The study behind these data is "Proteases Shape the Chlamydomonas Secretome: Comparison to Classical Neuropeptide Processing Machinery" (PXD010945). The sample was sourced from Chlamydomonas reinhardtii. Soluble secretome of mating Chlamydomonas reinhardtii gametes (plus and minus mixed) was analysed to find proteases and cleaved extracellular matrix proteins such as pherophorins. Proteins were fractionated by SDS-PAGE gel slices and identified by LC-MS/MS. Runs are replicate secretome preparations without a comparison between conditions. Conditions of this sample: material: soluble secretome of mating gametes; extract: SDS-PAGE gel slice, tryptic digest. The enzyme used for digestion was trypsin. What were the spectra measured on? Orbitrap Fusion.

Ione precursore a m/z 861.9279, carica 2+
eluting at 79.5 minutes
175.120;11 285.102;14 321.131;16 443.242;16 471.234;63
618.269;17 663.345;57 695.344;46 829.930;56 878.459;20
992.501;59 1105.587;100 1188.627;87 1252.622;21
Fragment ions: 175.120 y1 | 878.459 y8 | 992.501 y9 | 1105.587 y10 | 1252.622 y11 | 695.344 y12^2+ | 471.234 b4 | 618.269 b5 | 1188.627 y11-64 | 663.345 y12-64^2+ | 443.242 a4 | 829.930 precursor-64^2+ | 285.102 internal-HM(ox)
Interpretation: SFVHM(ox)LNSTLTATER, 90%
Chemical formula: C73H119N21O25S
Monoisotopic mass: 1721.8407 Da
Matched intensity: 97%
Bond coverage: 6 of 14
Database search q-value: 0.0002
From protein: serine--tRNA ligase (CHLRE_03g189400v5, A8IRT6)